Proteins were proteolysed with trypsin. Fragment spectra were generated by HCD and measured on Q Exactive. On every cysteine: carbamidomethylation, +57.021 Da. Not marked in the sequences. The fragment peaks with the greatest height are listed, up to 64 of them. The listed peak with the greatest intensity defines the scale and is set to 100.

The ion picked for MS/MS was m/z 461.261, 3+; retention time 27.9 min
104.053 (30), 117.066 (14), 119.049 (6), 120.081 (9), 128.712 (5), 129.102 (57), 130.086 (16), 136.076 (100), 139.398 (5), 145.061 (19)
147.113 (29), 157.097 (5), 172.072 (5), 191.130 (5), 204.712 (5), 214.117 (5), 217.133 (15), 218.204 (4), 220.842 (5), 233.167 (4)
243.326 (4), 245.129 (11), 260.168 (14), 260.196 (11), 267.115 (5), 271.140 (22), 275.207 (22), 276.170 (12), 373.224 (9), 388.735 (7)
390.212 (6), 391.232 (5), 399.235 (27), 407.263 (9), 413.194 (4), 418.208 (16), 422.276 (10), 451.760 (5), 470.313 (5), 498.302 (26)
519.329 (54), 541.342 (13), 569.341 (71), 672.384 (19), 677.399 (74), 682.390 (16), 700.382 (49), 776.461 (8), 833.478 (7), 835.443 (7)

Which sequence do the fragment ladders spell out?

From precursor m/z 461.261 and charge 3+, the neutral mass comes to 1380.761 Da.

Here is the y series, read from the C-terminus and starting from water plus a proton (19.018):
y1 147.113: +128.095 = K
y2 275.207: +128.094 = K
y3 422.276: +147.069 = F
y4 519.329: +97.053 = P
y5 682.390: +163.061 = Y
Going from the last y ion to the whole peptide (MH+): 699.38 = a gap (residues unknown)

Beginning at a proton (1.007), read the b ions from the N-terminus:
b? 399.235: +398.228 = a gap (residues unknown)
b? 498.302: +99.067 = V
b? 569.341: +71.039 = A
b? 700.382: +131.041 = M

That gives {398.228}VAMYPFKK; these steps do not settle the rest.

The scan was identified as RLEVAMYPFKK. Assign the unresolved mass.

398.228 Da is RLE, whose residues add up to 398.228.
Calculated mass 1380.759 Da; observed 1380.761 Da.

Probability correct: 99%
Peak assignments: imm(Y) (136.076), b(5) (569.341), y(1)-H2O (129.102), y(4) (519.329), b(6) (700.382), imm(M) (104.053), y(1) (147.113), b(3) (399.235), b(4) (498.302), y(2) (275.207), a(6) (672.384), y(5) (682.390), y(1)-NH3 (130.086), int PF-CO (217.133), y(4)++ (260.168), a(5) (541.342), b(5)-H2O++ (276.170), int PF (245.129), y(3) (422.276), imm(F) (120.081), int PFK (373.224)